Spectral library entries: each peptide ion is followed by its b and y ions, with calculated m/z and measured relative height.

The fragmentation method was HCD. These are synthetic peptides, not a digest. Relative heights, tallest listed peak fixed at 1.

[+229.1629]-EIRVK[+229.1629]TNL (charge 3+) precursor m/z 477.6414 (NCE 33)
132.102 (0.09) [y1]
314.703 (0.27) [b3²⁺]
359.213 (0.73) [b1]
402.263 (0.27) [y5²⁺]
472.297 (0.45) [b2]
480.314 (0.27) [y6²⁺]
536.856 (1.00) [y7²⁺]
628.398 (0.09) [b3]

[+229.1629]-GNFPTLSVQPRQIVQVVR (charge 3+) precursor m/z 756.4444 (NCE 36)
175.119 (1.00) [y1]
274.187 (0.05) [y2]
287.192 (0.09) [b1]
401.235 (0.23) [b2]
547.843 (0.05) [y9²⁺]
548.303 (0.41) [b3]
600.383 (0.09) [y5]
713.467 (0.09) [y6]
713.904 (0.05) [b11²⁺]
746.403 (0.27) [b5]
761.465 (0.05) [y13²⁺]
777.933 (0.14) [b12²⁺]
834.475 (0.14) [b13²⁺]
841.525 (0.14) [y7]
859.488 (0.14) [b6]
860.515 (0.41) [y15²⁺]
884.009 (0.23) [b14²⁺]
934.049 (0.14) [y16²⁺]
946.520 (0.23) [b7]
948.039 (0.45) [b15²⁺]
991.071 (0.09) [y17²⁺]
997.573 (0.32) [b16²⁺]
1045.588 (0.14) [b8]
1047.107 (0.27) [b17²⁺]
1173.646 (0.14) [b9]

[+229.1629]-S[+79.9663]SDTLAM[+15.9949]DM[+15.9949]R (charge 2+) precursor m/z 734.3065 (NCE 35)
175.119 (0.30) [y1]
322.154 (1.00) [y2]
397.169 (0.24) [b1]
437.181 (0.04) [y3]
484.201 (0.03) [b2]
599.228 (0.34) [b3]
655.254 (0.03) [y5]
700.275 (0.05) [b4]
813.359 (0.05) [b5]
869.386 (0.06) [y7]
884.396 (0.16) [b6]
1031.432 (0.03) [b7]
1071.445 (0.03) [y9]
1146.459 (0.11) [b8]